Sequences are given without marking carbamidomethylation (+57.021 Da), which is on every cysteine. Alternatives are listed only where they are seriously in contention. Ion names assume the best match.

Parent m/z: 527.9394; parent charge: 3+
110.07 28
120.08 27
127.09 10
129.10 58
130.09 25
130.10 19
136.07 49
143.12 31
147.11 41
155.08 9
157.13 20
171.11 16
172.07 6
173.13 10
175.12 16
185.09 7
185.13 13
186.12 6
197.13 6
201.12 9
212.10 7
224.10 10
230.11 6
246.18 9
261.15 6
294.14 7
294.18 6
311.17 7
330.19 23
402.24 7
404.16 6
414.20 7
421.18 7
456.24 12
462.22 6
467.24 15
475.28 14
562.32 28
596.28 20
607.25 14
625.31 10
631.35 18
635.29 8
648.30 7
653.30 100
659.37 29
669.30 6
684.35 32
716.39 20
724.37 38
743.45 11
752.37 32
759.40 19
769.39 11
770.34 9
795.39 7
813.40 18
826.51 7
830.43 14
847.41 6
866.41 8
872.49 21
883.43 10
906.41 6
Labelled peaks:
y1+ +K: 147.11
y2+ +V: 246.18
y4+ +TQ: 475.28
y5+ +S: 562.32
y6+ +P: 659.37
y6++: 330.19
y7+ +G: 716.39
y8+ +N: 830.43
b3+ +RFY: 467.24
b4+ +E: 596.28
b5+ +G: 653.30
b6+ +V: 752.37
b7+ +N: 866.41
b8++ +G: 462.22
y1-H2O+: 129.10
y1-NH3+: 130.09
y8-NH3+: 813.40
b5-H2O+: 635.29
b8-NH3+: 906.41
a5+: 625.31
a6+: 724.37
int(GP-CO): 127.09
int(GP): 155.08
int(NG): 172.07
int(PS): 185.09
int(TQ-H2O): 212.10
int(TQ): 230.11
int(PSTQ): 414.20
F immonium: 120.08
Y immonium: 136.07
Match: RFYEGVNGPSTQVK (high, 99%)
Explained intensity: 61%
Bonds covered: 10 of 13
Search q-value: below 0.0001
Taxon: Sparus aurata
Neutral mass: 1580.796 Da
Order not shown by the fragments: R1-Y3, T11-Q12

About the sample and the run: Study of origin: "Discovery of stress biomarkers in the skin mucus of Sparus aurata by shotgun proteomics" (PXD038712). Derived from Sparus aurata. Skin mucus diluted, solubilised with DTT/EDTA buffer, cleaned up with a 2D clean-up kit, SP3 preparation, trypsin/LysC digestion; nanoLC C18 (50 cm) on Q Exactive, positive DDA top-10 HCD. Experimental condition: material: skin mucus; treatment: hypoxia. Protease used: trypsin. The data come from Q Exactive.